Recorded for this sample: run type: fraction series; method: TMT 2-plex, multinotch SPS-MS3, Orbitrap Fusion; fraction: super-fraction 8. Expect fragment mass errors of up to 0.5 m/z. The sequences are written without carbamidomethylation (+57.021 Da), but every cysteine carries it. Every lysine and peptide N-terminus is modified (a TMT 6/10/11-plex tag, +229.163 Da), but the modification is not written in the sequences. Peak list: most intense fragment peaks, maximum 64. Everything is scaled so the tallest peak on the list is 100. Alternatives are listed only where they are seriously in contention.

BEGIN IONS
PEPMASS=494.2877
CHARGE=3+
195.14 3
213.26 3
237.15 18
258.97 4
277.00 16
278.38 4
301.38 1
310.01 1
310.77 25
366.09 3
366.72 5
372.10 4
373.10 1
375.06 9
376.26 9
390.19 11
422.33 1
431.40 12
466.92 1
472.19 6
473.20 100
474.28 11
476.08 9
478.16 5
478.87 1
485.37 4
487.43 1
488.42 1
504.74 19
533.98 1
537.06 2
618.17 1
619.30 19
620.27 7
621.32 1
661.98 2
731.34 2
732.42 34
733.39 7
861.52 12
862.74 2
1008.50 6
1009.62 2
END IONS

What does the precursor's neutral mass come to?
Taking the proton mass 1.00728 off the m/z and then multiplying by 3 gives 1479.841 Da.

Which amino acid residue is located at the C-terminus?
Lysine, i.e. K.

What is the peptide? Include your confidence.
EIFLEM[Oxidation]PK
Posterior probability: 0.99

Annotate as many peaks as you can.
237.15 → y2(2+)
310.77 → y3(2+)
375.06 → y4(2+)
376.26 → y1
431.40 → b5(2+)
472.19 → b2
473.20 → y2
474.28 → y2+i
504.74 → b6(2+)
619.30 → b3
732.42 → b4
733.39 → b4+i
861.52 → b5
1008.50 → b6

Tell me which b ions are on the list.
b2, b3, b4, b5 and b6.

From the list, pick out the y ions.
y1, y2, y3 and y4.

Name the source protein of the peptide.
ATPase family gene 2 protein (AFG2, P32794), residues 505 to 512.